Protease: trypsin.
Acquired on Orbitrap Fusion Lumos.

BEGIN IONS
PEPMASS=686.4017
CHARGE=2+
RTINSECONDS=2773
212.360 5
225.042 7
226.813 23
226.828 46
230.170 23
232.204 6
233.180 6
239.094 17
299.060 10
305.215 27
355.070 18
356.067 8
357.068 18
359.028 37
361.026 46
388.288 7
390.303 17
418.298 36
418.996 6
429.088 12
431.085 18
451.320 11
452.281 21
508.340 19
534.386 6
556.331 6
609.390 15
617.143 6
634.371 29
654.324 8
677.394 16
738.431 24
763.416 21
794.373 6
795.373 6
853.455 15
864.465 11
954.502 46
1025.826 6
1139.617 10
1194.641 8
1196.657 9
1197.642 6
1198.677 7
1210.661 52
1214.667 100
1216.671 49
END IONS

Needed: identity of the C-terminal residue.
K, lysine.

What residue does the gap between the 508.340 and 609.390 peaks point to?
Gap of 101.050 observed, consistent with residue mass 101.048 for threonine (T).

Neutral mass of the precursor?
The neutral mass is 1370.789 Da, from (m/z − 1.00728) × 2.

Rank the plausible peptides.
(tmtpro)-ITDQ(deam)TGK(tmtpro) (confidence 0.99)

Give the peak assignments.
y1	451.320
y2	508.340
y3	609.390
y4	738.431
y5	853.455
y6	954.502
b1	418.298
b3	634.371
b4	763.416
b5	864.465
a1	390.303
parent-H2O^2	677.394
intact tag	305.215

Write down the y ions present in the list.
y1, y2, y3, y4, y5 and y6.

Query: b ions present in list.
b1, b3, b4 and b5.

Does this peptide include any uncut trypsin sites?
None present.